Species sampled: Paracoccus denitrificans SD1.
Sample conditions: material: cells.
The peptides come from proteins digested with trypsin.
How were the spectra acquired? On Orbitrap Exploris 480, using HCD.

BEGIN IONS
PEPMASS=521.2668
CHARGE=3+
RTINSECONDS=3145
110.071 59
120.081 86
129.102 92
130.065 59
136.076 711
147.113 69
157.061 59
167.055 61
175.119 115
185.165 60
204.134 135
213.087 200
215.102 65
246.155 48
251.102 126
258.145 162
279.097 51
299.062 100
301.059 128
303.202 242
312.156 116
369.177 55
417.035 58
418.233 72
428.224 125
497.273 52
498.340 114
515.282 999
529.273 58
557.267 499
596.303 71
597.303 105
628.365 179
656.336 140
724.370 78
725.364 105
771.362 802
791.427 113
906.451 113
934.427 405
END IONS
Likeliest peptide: DRGVEVDYLPDVGK
Match probability: 99%
Also possible: -
Elemental formula: C68H108N18O24
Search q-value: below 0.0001
Protein match: D-3-phosphoglycerate dehydrogenase (Pden_0814, A1B082)
Protein positions: 20-33
Protein's organism: Paracoccus denitrificans
Precursor neutral mass: 1560.779 Da
Peak annotations:
- y1, 147.11
- y2, 204.13
- y3, 303.20
- y4, 418.23
- y5, 515.28
- y5++, 258.15
- y6, 628.37
- y7, 791.43
- y8, 906.45
- b4, 428.22
- b5, 557.27
- b6, 656.34
- b7, 771.36
- b8, 934.43
- y1-H2O, 129.10
- y5-H2O, 497.27
- a5, 529.27
- internal PD, 213.09
- internal VD, 215.10
- internal DY-CO, 251.10
- internal DY, 279.10
- internal PDV, 312.16
- internal PDVG, 369.18
- imm Y, 136.08